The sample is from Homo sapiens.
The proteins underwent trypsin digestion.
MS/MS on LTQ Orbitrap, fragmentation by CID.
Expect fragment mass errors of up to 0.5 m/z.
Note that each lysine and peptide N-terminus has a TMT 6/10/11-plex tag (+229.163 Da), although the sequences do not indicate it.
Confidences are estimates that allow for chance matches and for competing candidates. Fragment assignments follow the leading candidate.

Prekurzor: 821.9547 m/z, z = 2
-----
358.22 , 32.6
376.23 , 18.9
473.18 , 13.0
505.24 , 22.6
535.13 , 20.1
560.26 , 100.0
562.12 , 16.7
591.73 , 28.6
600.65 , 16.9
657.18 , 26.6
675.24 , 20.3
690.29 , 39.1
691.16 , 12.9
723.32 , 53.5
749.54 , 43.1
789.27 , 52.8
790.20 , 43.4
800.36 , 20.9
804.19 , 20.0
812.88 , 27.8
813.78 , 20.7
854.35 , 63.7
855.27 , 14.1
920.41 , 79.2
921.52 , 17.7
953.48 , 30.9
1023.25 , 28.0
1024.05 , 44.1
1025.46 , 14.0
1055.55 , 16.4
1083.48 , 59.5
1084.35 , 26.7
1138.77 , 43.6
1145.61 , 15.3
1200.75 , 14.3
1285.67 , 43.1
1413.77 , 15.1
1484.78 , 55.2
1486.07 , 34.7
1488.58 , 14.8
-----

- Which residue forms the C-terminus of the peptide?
  Lysine, i.e. K.

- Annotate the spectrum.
  376.23 = y1 +K, 560.26 = y3 +PS, 723.32 = y4 +Y, 854.35 = y5 +M, 953.48 = y6 +V, 1285.67 = y10, 505.24 = b2 +QF, 562.12 = b3 +G, 690.29 = b5 +GA, 789.27 = b6 +V, 920.41 = b7 +M, 1083.48 = b8 +Y, 358.22 = b1 or y1-H2O, 812.88 = prec-H2O²⁺, 691.16 = b5 13C, 855.27 = y5 13C, 921.52 = b7 13C, 1084.35 = b8 13C

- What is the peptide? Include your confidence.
  QFGGAVMYPSK
Assignment confidence: 0.99
Close rivals: none close

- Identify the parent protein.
  NADH dehydrogenase [ubiquinone] iron-sulfur protein 2, mitochondrial (NDUFS2, O75306), residues 46 to 56.

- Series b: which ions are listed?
  b2, b3, b5, b6, b7 and b8.